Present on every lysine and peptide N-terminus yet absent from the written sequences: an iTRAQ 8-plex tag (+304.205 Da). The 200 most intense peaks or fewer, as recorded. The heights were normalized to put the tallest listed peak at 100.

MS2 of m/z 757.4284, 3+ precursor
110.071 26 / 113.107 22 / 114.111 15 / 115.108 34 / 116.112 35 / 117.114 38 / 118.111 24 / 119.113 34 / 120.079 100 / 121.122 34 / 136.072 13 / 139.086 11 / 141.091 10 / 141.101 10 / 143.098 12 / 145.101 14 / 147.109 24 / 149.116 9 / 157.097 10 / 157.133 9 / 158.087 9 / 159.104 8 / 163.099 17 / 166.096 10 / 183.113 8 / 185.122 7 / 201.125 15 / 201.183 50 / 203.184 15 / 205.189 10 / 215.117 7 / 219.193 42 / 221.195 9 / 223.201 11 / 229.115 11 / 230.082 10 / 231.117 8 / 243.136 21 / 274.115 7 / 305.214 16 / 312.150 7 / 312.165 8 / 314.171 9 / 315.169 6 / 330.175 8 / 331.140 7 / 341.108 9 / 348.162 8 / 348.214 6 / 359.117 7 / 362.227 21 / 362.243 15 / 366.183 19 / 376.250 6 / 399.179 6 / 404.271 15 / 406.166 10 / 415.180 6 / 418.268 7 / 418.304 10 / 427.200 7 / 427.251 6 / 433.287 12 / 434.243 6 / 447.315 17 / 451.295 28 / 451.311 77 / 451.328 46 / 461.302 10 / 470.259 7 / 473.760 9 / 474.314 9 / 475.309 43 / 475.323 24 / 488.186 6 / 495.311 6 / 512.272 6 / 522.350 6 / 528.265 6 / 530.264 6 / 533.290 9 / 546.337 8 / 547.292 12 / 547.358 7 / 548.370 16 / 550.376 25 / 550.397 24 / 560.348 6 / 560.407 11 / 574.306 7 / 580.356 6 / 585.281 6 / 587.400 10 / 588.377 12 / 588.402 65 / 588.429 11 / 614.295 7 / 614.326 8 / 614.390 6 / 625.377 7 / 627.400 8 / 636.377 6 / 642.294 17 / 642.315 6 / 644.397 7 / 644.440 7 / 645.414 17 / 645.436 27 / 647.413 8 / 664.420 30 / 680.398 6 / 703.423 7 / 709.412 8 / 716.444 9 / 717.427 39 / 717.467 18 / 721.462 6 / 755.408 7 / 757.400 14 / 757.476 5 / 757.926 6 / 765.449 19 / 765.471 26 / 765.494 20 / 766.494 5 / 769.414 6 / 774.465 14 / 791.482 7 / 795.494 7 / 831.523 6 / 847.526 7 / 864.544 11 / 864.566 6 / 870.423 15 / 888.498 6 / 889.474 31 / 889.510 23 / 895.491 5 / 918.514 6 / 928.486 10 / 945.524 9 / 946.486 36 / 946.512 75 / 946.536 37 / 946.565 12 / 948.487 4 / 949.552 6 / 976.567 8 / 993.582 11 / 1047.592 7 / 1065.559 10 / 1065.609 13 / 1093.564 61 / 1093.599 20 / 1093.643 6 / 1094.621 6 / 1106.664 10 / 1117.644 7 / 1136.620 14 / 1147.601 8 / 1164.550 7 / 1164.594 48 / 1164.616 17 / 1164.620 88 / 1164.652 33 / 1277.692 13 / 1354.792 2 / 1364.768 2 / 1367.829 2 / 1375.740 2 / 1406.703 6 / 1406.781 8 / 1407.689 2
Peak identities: 451.311 [y1 +K], 550.397 [y2 +V], 664.420 [y3 +N], 765.471 [y4 +T], 864.544 [y5 +V], 993.582 [y6 +E], 1106.664 [y7 +I], 362.227 [b1 +G], 475.323 [b2 +L], 588.402 [b3 +I], 774.465 [b5 +EG], 889.510 [b6 +D], 946.512 [b7 +G], 1093.599 [b8 +F], 1164.620 [b9 +A], 1277.692 [b10 +I], 647.413 [y3-NH3], 847.526 [y5-NH3], 976.567 [y6-NH3], 580.356 [y8-H2O++], 1364.768 [y10-NH3], 889.474 [y14-H2O++], 928.486 [b7-H2O], 447.315 [a2], 560.407 [a3], 918.514 [a7], 1136.620 [a9], 314.171 [internal AIE], 359.117 [internal EGDG], 415.180 [internal IEGD], 305.214 [tag ion], 113.107 [reporter ion], 114.111 [reporter ion], 115.108 [reporter ion], 116.112 [reporter ion], 117.114 [reporter ion], 118.111 [reporter ion], 119.113 [reporter ion], 121.122 [reporter ion]
Putative peptide: GLIEGDGFAIEVTNVK (confidence 0.99)
Elemental formula: C88[13C]14H168N24[15N]2O31; Calculated mass: 2269.2779 Da; Share of listed intensity explained: 35%; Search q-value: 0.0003; Protein's organism: Thermococcus eurythermalis; Precursor neutral mass: 2269.263 Da; Order not shown by the fragments: E4-G5

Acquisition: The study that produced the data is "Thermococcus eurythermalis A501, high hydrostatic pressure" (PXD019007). The sample under study is from Thermococcus eurythermalis. Quantitative proteomics of the hyperthermophilic, piezophilic archaeon Thermococcus eurythermalis A501 under extreme stresses, here high hydrostatic pressure. Cells grown at 40 MPa (at 85°C and 95°C) were compared with the optimal condition (85°C, pH 7, 2.3% NaCl, 10 MPa), using quadruplicate cultures and 8-plex iTRAQ labelling. Experimental condition: strain: A501; material: cells; medium: Thermococcales rich medium; genome: CP008887-CP008888. Proteolysis was carried out with trypsin. Instrument used: TripleTOF 5600.